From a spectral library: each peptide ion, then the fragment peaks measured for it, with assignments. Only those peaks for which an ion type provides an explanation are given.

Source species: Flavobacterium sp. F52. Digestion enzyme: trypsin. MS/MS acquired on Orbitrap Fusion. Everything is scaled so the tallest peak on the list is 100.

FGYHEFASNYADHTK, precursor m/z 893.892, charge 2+
239.115	8	int HT
367.211	7	y3-18
385.216	26	y3
430.175	5	int YHE
477.221	9	a4
505.216	31	b4
634.260	53	b5
710.313	90	y12^2+
734.352	8	y6
761.312	10	b13-18^2+
781.331	20	b6
791.847	7	y13^2+
820.361	7	y14^2+
820.858	35	b14^2+
852.369	18	b7
884.886	100	parent-18^2+
935.418	18	y8
1006.462	25	y9
1053.451	6	b9
1153.517	25	y10
Match probability: 0.99

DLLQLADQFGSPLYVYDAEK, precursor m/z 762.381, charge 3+
342.205	8	b3
428.211	4	int QLAD
444.208	5	y7^2+
470.259	14	b4
549.278	100	y9^2+
555.347	4	a5
583.344	22	b5
592.792	21	y10^2+
621.307	4	y11^2+
625.280	10	y5
654.381	10	b6
694.834	7	y12^2+
724.348	30	y6
756.385	4	parent-18^3+
769.406	6	b7
842.903	3	y15-18^2+
851.887	3	y15^2+
887.413	21	y7
897.459	6	b8
899.439	6	y16-18^2+
908.439	8	y16^2+
972.472	11	y17^2+
1000.500	3	y8
1097.550	25	y9
1188.582	3	b11
Match probability: 0.99

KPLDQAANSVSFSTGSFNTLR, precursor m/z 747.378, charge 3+
448.236	7	y8^2+
454.232	14	b9-18^2+
454.728	7	b9-17^2+
463.238	17	b9^2+
482.746	5	y9-18^2+
503.291	13	y4
503.767	11	b10-18^2+
547.282	21	b11-18^2+
556.285	23	b11^2+
565.282	10	y10^2+
565.788	10	y10^2+ M+1
599.796	9	y11-18^2+
608.800	11	y11^2+
620.822	7	b12-18^2+
621.313	12	b12-17^2+
629.823	8	b12^2+
650.361	21	y5
658.334	5	y12^2+
664.336	15	b13-18^2+
664.829	17	b13-17^2+
673.345	9	b13^2+
701.852	5	y13^2+
714.860	11	b14-18^2+
724.395	12	b7
737.391	20	y6
741.380	11	parent-18^3+
741.705	19	parent-17^3+
794.414	100	y7
838.438	12	b8
895.459	45	y8
907.459	8	b9-18
925.472	11	b9
965.472	5	y9-17
982.494	48	y9
1024.534	13	b10
1129.559	10	y10
Match probability: 0.99